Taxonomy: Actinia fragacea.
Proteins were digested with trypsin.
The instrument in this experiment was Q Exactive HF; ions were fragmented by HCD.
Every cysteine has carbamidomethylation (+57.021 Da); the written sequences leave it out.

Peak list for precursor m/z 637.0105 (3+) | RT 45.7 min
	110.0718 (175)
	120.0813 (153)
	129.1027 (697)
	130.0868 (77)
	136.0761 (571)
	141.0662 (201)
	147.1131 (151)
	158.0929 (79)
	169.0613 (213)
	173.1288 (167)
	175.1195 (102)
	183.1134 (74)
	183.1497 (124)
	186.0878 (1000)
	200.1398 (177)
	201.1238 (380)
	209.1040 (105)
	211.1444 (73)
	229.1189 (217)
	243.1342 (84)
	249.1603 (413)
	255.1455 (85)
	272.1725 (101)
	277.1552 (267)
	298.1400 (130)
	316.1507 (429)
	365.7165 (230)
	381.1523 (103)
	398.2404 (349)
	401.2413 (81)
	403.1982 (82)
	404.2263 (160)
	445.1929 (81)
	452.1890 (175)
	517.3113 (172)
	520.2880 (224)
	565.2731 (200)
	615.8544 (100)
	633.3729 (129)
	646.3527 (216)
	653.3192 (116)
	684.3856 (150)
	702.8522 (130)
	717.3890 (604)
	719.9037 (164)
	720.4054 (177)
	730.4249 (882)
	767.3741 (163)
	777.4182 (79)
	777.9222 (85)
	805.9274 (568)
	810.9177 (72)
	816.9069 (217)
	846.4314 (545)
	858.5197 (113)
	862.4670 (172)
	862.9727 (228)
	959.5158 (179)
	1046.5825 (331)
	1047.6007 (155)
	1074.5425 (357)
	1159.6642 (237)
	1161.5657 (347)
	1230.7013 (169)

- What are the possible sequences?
  ANIGDAHALGMKPLTFPR
How sure: 0.99

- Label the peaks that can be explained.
  110.07 = imm. H; 120.08 = imm. F; 158.09 = a2; 169.06 = b2-NH3; 175.12 = y1; 186.09 = b2; 255.15 = y2-NH3; 272.17 = y2; 365.72 = y6++; 381.15 = internal GDAH; 520.29 = y4; 615.85 = y11++; 633.37 = y5; 684.39 = y12++; 719.90 = y13++; 720.41 = y13++ 13C; 730.42 = y6; 777.42 = y14++; 777.92 = y14++ 13C; 805.93 = y15++; 810.92 = b16-NH3++; 858.52 = y7; 862.47 = y16++; 862.97 = y16++ 13C; 1046.58 = y9; 1159.66 = y10; 1230.70 = y11
Looks chimeric with: ISDLEAELAASR [z=2] - 201.12 = b2; 316.15 = b3; 404.23 = y4; 517.31 = y5; 646.35 = y6; 717.39 = y7; 846.43 = y8; 959.52 = y9; 1074.54 = y10